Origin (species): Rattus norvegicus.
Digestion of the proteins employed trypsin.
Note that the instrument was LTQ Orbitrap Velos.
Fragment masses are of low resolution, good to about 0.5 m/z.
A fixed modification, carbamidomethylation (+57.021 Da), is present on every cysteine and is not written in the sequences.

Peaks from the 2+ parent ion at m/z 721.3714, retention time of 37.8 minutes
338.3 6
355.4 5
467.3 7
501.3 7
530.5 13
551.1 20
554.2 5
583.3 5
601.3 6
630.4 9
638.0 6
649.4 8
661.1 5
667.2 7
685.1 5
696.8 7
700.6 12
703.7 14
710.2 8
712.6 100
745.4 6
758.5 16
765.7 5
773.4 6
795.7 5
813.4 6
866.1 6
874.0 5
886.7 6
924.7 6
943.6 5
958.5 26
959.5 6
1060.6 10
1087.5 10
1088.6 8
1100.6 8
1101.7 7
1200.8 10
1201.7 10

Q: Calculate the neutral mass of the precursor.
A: 1440.728 Da, i.e. (m/z − 1.00728) × 2.

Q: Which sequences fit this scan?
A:
1) QILESLQEYYR | high

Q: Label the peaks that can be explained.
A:
| m/z | ion |
|---|---|
| 712.6 | prec-H2O++ |
| 958.5 | y7 |
| 758.5 | y5 |
| 1087.5 | y8 |
| 1200.8 | y9 |
| 630.4 | y4 |
| 1088.6 | y8 isotope |
| 501.3 | y3 |
| 467.3 | b4-NH3 |
| 959.5 | y7 isotope |
| 554.2 | b5-NH3 |
| 355.4 | b3 |

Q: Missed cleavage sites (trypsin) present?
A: Count: 0.